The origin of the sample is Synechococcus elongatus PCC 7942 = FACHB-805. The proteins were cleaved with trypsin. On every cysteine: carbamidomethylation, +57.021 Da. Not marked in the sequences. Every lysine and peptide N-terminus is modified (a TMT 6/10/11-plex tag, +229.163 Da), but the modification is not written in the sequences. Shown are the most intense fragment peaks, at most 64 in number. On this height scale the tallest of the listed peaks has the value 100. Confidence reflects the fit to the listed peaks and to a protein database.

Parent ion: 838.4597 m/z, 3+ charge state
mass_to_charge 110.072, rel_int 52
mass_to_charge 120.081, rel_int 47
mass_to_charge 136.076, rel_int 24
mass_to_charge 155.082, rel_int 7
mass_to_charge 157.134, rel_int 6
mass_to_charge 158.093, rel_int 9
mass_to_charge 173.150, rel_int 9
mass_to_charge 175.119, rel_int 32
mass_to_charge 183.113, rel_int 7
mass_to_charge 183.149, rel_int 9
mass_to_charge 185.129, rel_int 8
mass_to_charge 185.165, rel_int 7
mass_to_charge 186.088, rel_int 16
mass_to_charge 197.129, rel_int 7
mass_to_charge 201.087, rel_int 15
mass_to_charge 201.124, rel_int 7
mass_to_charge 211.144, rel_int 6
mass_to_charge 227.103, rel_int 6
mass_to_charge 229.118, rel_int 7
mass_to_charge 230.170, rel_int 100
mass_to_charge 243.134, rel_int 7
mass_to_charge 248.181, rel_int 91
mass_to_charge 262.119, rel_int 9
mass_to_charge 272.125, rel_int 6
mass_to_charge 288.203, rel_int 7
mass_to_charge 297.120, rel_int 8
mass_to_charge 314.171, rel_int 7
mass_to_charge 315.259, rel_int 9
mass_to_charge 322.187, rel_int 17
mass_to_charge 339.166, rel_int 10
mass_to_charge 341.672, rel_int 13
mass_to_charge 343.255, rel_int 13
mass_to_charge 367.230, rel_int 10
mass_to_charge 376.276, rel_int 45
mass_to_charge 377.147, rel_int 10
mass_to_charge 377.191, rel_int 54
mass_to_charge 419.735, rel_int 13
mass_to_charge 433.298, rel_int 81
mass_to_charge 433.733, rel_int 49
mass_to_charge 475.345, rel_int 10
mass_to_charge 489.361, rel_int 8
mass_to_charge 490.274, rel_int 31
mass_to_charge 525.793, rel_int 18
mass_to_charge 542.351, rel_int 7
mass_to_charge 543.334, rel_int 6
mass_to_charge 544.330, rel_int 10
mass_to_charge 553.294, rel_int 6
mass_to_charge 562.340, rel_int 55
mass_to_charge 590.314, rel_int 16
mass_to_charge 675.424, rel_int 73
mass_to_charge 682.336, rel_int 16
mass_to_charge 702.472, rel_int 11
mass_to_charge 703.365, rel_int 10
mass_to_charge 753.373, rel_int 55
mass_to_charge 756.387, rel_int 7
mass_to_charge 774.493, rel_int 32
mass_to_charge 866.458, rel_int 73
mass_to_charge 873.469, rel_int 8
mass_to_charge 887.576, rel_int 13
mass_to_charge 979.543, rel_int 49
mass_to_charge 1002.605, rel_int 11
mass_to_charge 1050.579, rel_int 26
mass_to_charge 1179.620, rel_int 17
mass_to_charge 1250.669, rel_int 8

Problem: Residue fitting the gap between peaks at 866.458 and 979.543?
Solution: A gap of 113.085 fits leucine or isoleucine (L/I), residue mass 113.084.

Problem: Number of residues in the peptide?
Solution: Residue count: 19.

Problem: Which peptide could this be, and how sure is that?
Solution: {"HGEEALLAEANFDLVLEGK": "confident, 99%"}

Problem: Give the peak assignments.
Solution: 376.28 is y1, 433.30 is y2, 562.34 is y3, 675.42 is y4, 774.49 is y5, 887.58 is y6, 1002.61 is y7, 367.23 is b1, 553.29 is b3, 682.34 is b4, 341.67 is b4(2+), 753.37 is b5, 377.19 is b5(2+), 866.46 is b6, 433.73 is b6(2+), 979.54 is b7, 490.27 is b7(2+), 1050.58 is b8, 525.79 is b8(2+), 1179.62 is b9, 590.31 is b9(2+), 1250.67 is b10, 756.39 is b12(2+), 544.33 is y3-H2O, 157.13 is internal AL-CO, 158.09 is internal AN-CO, 185.13 is internal AL, 186.09 is internal AN, 201.09 is internal EA, 201.12 is internal DL-CO, 229.12 is internal DL, 243.13 is internal LE, 262.12 is internal NF, 272.13 is internal AEA, 314.17 is internal EAL, 377.15 is internal NFD, 110.07 is Imm-H, 120.08 is Imm-F, 230.17 is whole tag

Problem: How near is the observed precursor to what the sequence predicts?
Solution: Using the theoretical m/z of 838.4599, one obtains an error of -0.2 ppm.

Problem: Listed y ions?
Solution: y1, y2, y3, y4, y5, y6 and y7.

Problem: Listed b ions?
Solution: b1, b3, b4, b5, b6, b7, b8, b9, b10 and b12.

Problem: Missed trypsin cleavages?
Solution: No.